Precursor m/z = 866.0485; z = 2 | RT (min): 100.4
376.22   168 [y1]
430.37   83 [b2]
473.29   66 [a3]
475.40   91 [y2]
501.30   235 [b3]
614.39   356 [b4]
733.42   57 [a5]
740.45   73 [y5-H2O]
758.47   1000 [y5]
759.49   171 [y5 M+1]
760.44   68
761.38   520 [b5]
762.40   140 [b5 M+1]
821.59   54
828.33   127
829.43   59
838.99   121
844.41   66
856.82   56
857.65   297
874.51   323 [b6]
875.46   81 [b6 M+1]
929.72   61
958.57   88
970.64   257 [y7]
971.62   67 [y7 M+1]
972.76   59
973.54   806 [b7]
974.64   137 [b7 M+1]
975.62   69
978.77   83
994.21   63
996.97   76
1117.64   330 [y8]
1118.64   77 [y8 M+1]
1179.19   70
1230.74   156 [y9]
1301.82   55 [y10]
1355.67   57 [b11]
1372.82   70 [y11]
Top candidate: [TMT6plex]-EAALFIVPSVVK[TMT6plex]
Confidence in the match: high, 99%
Elemental formula: C77[13C]8H141N15[15N]2O20
Monoisotopic mass: 1730.0748 Da
Matched intensity: 79%
Bond coverage: 9 of 11
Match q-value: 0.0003
Protein match: Krev interaction trapped protein 1 (Krit1, Q6S5J6)
Location: 107-118
Species: Mus musculus
Observed mass: 1730.082 Da
Order taken from the database: P8-V10

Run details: Source organism: Mus musculus. Digestion of the proteins employed trypsin. Acquisition details: instrument LTQ Orbitrap Velos, fragmentation CID. Fragment masses are of low resolution, good to about 0.5 m/z.